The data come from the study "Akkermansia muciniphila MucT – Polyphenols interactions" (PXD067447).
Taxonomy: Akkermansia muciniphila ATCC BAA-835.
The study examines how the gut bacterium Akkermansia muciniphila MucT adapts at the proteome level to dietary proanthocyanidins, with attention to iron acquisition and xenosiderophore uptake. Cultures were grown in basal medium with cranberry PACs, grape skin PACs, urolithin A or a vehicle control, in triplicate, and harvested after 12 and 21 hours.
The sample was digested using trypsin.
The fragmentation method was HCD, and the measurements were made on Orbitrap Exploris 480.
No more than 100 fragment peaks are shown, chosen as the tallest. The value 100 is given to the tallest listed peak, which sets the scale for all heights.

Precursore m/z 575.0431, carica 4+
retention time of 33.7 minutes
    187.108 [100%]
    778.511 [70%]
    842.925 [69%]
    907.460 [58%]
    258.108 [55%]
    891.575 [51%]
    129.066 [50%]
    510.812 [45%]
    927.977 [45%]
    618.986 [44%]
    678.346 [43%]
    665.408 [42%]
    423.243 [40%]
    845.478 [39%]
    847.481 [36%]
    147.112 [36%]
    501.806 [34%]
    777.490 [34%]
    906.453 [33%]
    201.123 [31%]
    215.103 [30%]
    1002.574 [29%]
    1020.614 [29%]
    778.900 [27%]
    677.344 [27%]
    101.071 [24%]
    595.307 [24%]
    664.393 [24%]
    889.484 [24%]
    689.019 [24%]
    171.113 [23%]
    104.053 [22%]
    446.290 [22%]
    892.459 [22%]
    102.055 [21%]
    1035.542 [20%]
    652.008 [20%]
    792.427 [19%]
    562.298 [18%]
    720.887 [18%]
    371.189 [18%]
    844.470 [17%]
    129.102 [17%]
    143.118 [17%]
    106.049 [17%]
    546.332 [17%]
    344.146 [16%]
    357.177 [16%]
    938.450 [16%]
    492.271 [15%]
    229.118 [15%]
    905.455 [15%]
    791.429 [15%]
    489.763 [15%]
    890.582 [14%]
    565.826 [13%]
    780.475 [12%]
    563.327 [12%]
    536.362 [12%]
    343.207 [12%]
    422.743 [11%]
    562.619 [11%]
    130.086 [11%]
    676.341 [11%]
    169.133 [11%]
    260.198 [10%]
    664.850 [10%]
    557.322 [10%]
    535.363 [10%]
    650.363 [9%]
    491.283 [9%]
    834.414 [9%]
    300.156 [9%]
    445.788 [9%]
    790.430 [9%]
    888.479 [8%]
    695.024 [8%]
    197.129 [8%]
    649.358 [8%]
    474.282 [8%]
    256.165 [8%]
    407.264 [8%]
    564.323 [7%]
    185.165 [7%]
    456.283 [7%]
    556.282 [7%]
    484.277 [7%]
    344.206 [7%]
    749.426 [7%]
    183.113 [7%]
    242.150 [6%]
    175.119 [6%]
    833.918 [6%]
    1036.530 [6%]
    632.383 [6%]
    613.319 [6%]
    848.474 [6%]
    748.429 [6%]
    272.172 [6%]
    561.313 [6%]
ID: DVEVAVEDISKETRHDLWR (0.99)
Modified residues: none
Monoisotopic mass: 2296.1448 Da
Precursor error: -0.6 ppm
Intensity explained: 23%
Cleavages seen: 8 of 18
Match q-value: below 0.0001
From protein: Transcriptional regulator, MarR family with acetyltransferase activity (Amuc_0834, B2UQD2)
Position in protein: 117-135
Precursor neutral mass: 2296.143 Da
Stretches of unproven order: D1-V2, E7-D8, I9-D16, L17-W18
Fragment matches: 102.055: immonium E | 175.119: y1 | 187.108: a2 | 215.103: b2 | 300.156: EVA internal | 344.146: b3 | 474.282: y3 | 595.307: y14+++ | 613.319: b6 | 618.986: y15+++ | 652.008: y16+++ | 695.024: y17+++ | 720.887: y11++ | 833.918: y13-H2O++ | 834.414: y13-NH3++ | 842.925: y13++ | 892.459: y14++ | 927.977: y15++
Probably co-isolated: GAELLEKFLK (2+), giving 129.066: b2 | 147.112: y1 | 258.108: b3 | 260.198: y2 | 371.189: b4 | 407.264: y3 | 484.277: b5 | 535.363: y4 | 777.490: y6 | 888.479: b8